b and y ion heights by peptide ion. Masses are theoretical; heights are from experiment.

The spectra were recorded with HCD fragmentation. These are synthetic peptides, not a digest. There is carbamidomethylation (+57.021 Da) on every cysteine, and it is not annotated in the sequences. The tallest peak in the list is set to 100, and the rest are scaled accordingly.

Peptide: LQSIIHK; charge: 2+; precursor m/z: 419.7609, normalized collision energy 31
-----
(147.1128 42) "y1"
(242.1499 40) "b2"
(284.1717 48) "y2"
(329.1819 9) "b3"
(363.2189 6) "y6²⁺"
(397.2558 23) "y3"
(510.3398 7) "y4"
(597.3719 100) "y5"
(725.4304 22) "y6"
-----

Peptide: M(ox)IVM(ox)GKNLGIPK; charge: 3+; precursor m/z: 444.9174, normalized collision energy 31
-----
(147.1128 15) "y1"
(244.1656 100) "y2"
(261.1267 5) "b2"
(264.1812 1) "y5²⁺"
(357.2496 3) "y3"
(360.1952 4) "b3"
(385.2502 3) "y7²⁺"
(413.7609 4) "y8²⁺"
(414.2711 18) "y4"
(487.2786 15) "y9²⁺"
(488.7513 1) "b9²⁺"
(507.2306 1) "b4"
(527.3552 8) "y5"
(536.8128 17) "y10²⁺"
(593.3549 3) "y11²⁺"
(641.3981 9) "y6"
(806.3899 1) "b7"
(826.5145 7) "y8"
(973.5499 2) "y9"
(976.4954 2) "b9"
-----

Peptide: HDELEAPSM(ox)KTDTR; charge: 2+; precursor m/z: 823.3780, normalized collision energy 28
-----
(253.0931 56) "b2"
(276.1666 100) "y2"
(382.1357 21) "b3"
(495.2198 25) "b4"
(624.2624 36) "b5"
(695.2995 79) "b6"
(697.3350 20) "y12²⁺"
(951.4564 69) "y8"
(1022.4935 47) "y9"
(1151.5361 42) "y10"
(1370.5892 28) "b12"
(1508.6897 23) "y13"
-----

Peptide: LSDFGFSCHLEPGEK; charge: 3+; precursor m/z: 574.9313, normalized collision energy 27
-----
(147.1128 5) "y1"
(201.1234 26) "b2"
(276.1554 1) "y2"
(316.1503 10) "b3"
(333.1768 1) "y3"
(405.2112 1) "y7²⁺"
(430.2296 40) "y4"
(463.2187 1) "b4"
(485.2266 2) "y8²⁺"
(520.2402 1) "b5"
(526.2188 2) "b9²⁺"
(528.7426 8) "y9²⁺"
(559.2722 7) "y5"
(602.2768 12) "y10²⁺"
(630.7875 49) "y11²⁺"
(672.3563 5) "y6"
(695.8085 1) "b12²⁺"
(704.3217 45) "y12²⁺"
(761.8352 89) "y13²⁺"
(788.8405 1) "b14²⁺"
(805.3512 100) "y14²⁺"
(809.4152 5) "y7"
(969.4459 3) "y8"
(1051.4302 1) "b9"
(1056.4779 7) "y9"
(1203.5463 1) "y10"
(1260.5677 2) "y11"
-----

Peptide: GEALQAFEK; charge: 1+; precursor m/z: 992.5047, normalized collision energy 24
-----
(258.1085 11) "b3"
(371.1925 22) "b4"
(423.2238 57) "y3"
(494.2609 90) "y4"
(570.2882 63) "b6"
(622.3195 60) "y5"
(717.3566 70) "b7"
(735.4036 31) "y6"
(806.4407 68) "y7"
(846.3992 100) "b8"
-----

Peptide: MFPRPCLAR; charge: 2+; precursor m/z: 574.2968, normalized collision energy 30
-----
(175.1190 100) "y1"
(279.1162 6) "b2"
(435.2423 60) "y7²⁺"
(487.2410 6) "b8²⁺"
(532.2701 10) "b4"
(616.3235 66) "y5"
(902.4375 7) "b7"
(973.4747 43) "b8"
-----

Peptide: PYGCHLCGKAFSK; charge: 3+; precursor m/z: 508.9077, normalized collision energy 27
-----
(147.1128 15) "y1"
(234.1448 8) "y2"
(261.1234 11) "b2"
(308.1208 10) "b5²⁺"
(364.6629 8) "b6²⁺"
(381.2133 6) "y3"
(444.6782 4) "b7²⁺"
(452.2504 8) "y4"
(455.7444 10) "y8²⁺"
(524.2739 4) "y9²⁺"
(537.2364 4) "b9²⁺"
(604.2892 9) "y10²⁺"
(615.2344 12) "b5"
(632.7999 87) "y11²⁺"
(637.3668 8) "y6"
(646.2892 4) "b11²⁺"
(689.8052 3) "b12²⁺"
(714.3315 100) "y12²⁺"
(797.3975 19) "y7"
(910.4815 5) "y8"
(1047.5404 3) "y9"
-----

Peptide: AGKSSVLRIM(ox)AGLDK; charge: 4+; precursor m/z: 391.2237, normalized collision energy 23
-----
(129.0659 1) "b2"
(147.1128 8) "y1"
(188.1155 1) "y3²⁺"
(216.1161 1) "b5²⁺"
(216.6263 1) "y4²⁺"
(257.1608 1) "b3"
(262.1397 6) "y2"
(265.6503 2) "b6²⁺"
(267.1643 2) "b8³⁺"
(304.8590 3) "b9³⁺"
(322.1923 1) "b7²⁺"
(344.1928 1) "b4"
(344.8672 4) "y9³⁺"
(353.8708 10) "b10³⁺"
(375.2238 26) "y3"
(377.5499 1) "b11³⁺"
(377.8900 2) "y10³⁺"
(396.5570 1) "b12³⁺"
(400.2429 5) "b8²⁺"
(431.2249 13) "b5"
(432.2453 10) "y4"
(434.2517 1) "b13³⁺"
(456.7849 11) "b9²⁺"
(460.2551 22) "y8²⁺"
(478.6097 3) "y13³⁺"
(497.6168 42) "y14³⁺"
(503.2824 6) "y5"
(516.7972 100) "y9²⁺"
(530.2933 17) "b6"
(530.3026 17) "b10²⁺"
(565.8212 2) "b11²⁺"
(566.3314 8) "y10²⁺"
(594.3319 3) "b12²⁺"
(609.8474 3) "y11²⁺"
(650.3178 1) "y6"
(650.8739 1) "b13²⁺"
(653.3634 14) "y12²⁺"
(763.4019 1) "y7"
-----

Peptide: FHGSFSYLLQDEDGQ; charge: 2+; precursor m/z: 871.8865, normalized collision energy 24
-----
(147.0764 67) "y1"
(204.0979 25) "y2"
(319.1248 37) "y3"
(448.1674 15) "y4"
(563.1943 37) "y5"
(663.2885 15) "b6"
(691.2529 50) "y6"
(798.8519 35) "b14²⁺"
(804.3370 49) "y7"
(826.3519 41) "b7"
(917.4211 24) "y8"
(939.4359 100) "b8"
(1052.5200 96) "b9"
(1180.5786 59) "b10"
(1295.6055 22) "b11"
(1424.6481 33) "b12"
(1539.6750 24) "b13"
(1596.6965 31) "b14"
-----

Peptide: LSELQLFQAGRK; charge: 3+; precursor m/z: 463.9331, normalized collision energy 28
-----
(147.1128 3) "y1"
(201.1234 12) "b2"
(216.1399 1) "y4²⁺"
(280.1692 1) "y5²⁺"
(303.2139 1) "y2"
(330.1660 5) "b3"
(353.7034 3) "y6²⁺"
(360.2354 4) "y3"
(410.2454 5) "y7²⁺"
(431.2725 9) "y4"
(443.2500 1) "b4"
(474.2747 11) "y8²⁺"
(530.8167 24) "y9²⁺"
(559.3311 14) "y5"
(571.3086 4) "b5"
(595.3380 41) "y10²⁺"
(622.3433 1) "b11²⁺"
(638.8541 100) "y11²⁺"
(684.3926 2) "b6"
(706.3995 14) "y6"
(819.4835 10) "y7"
(947.5421 4) "y8"
(1060.6262 1) "y9"
-----

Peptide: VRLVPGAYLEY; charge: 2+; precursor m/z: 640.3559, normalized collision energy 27
-----
(182.0812 29) "y1"
(256.1768 1) "b2"
(311.1237 14) "y2"
(347.2239 5) "b7²⁺"
(369.2609 1) "b3"
(424.2078 6) "y3"
(428.7556 24) "b8²⁺"
(468.3293 48) "b4"
(485.2976 22) "b9²⁺"
(549.8190 18) "b10²⁺"
(565.3820 1) "b5"
(587.2712 2) "y4"
(622.4035 2) "b6"
(693.4406 37) "b7"
(812.3825 28) "y7"
(856.5040 100) "b8"
(969.5880 69) "b9"
(1098.6306 37) "b10"
-----

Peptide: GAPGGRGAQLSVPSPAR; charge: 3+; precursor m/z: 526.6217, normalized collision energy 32
-----
(129.0659 2) "b2"
(172.1080 1) "y3²⁺"
(175.1190 2) "y1"
(226.1186 1) "b3"
(264.1505 19) "y5²⁺"
(283.1401 1) "b4"
(312.6642 9) "b8²⁺"
(313.6847 1) "y6²⁺"
(343.2088 7) "y3"
(376.6935 1) "b9²⁺"
(430.2408 5) "y4"
(433.2356 1) "b10²⁺"
(476.7516 1) "b11²⁺"
(496.2627 1) "b6"
(526.2858 2) "b12²⁺"
(527.2936 100) "y5"
(624.3212 7) "b8"
(626.3621 5) "y6"
(648.3625 1) "y13²⁺"
(676.8733 9) "y14²⁺"
(713.3940 8) "y7"
(725.3997 24) "y15²⁺"
(752.3798 3) "b9"
(826.4781 2) "y8"
(865.4639 1) "b10"
(952.4959 3) "b11"
(1051.5643 2) "b12"
-----